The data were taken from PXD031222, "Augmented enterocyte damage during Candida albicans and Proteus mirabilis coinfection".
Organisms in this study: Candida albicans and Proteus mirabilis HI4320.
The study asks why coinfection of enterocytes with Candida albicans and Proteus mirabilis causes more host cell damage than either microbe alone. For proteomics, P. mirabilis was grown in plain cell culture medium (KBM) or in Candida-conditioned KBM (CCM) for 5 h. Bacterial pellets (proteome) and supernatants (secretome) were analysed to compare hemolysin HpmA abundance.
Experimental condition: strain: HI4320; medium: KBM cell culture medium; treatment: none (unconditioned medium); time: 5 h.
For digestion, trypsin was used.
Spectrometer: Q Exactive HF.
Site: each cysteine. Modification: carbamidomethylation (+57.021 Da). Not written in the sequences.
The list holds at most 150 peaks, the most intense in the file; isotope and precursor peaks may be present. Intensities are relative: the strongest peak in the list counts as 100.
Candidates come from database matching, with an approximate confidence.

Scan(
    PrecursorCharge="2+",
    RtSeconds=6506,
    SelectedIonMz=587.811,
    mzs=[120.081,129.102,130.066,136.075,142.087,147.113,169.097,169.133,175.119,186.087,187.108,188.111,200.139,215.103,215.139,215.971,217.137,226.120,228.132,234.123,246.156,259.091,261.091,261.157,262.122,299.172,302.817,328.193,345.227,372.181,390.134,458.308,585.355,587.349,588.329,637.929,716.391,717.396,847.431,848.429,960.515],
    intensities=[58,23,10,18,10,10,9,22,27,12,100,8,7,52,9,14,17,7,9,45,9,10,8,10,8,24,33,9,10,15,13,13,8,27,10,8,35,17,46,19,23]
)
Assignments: 175.119 is y1, 187.108 is a2, 188.111 is a2 iso1, 215.103 is b2, 246.156 is y2, 259.091 is int. EE, 261.091 is int. ME, 328.193 is b3, 345.227 is y3, 390.134 is int. MEE, 458.308 is y4, 716.391 is y6, 717.396 is y6 iso1, 847.431 is y7, 848.429 is y7 iso1, 960.515 is y8
Assignment: DVLMEEIVAR
Probability correct: 99%
Share of listed intensity explained: 49% | Bond coverage: 7 of 9 | Source protein: Phosphate acetyltransferase (pta, B4EZE0) | Residues: 83-92 | Protein's organism: Proteus mirabilis | Precursor neutral mass: 1173.607 Da